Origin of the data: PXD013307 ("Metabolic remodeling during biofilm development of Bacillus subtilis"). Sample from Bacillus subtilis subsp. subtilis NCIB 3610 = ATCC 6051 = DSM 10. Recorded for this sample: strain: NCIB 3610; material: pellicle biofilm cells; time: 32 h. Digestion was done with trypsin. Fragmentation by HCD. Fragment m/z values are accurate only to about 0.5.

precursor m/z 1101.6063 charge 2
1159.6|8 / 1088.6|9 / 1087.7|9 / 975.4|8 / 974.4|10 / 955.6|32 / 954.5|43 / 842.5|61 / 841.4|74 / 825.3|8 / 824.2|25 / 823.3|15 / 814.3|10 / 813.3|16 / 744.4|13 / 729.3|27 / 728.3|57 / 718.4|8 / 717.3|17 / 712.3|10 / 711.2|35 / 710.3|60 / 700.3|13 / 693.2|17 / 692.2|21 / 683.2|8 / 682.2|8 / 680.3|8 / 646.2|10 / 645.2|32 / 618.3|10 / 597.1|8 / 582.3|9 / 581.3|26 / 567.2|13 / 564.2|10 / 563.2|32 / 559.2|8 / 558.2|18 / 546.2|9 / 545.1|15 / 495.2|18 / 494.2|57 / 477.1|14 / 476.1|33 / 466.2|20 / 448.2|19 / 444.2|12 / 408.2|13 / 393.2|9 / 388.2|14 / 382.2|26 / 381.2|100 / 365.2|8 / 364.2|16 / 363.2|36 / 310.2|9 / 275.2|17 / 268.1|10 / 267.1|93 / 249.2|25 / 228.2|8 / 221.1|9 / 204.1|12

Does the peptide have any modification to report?
Nope.

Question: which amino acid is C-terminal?
Residue: lysine (K).

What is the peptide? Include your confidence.
EHNISFIPYFPLVSGLLAGK
Certainty: almost certain

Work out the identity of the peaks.
381.2 (b3), 267.1 (b2), 841.4 (b7), 710.3 (b6-H2O), 494.2 (b4), 728.3 (b6), 954.5 (y10), 363.2 (b3-H2O), 711.2 (b6-H2O 13C), 476.1 (b4-H2O), 563.2 (b5-H2O), 645.2 (y7), 955.6 (y10 13C), 729.3 (b6 13C), 382.2 (b3 13C), 581.3 (b5), 249.2 (b2-H2O), 466.2 (a4), 558.2 (y6), 495.2 (b4 13C), 275.2 (y3), 813.3 (a7), 388.2 (y4), 744.4 (y8), 700.3 (a6), 204.1 (y2), 646.2 (y7 13C), 582.3 (b5 13C), 559.2 (y6 13C)

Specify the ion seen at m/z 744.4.
m/z 744.4 is labelled y8, which refers to the last 8 residues (VSGLLAGK), charge 1+.

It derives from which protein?
Aldo-keto reductase IolS (iolS, P46336), residues 195 to 214.

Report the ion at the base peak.
m/z 381.2 is due to b3, that is, the first 3 residues (EHN), charge 1+.

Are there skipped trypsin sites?
Zero missed sites.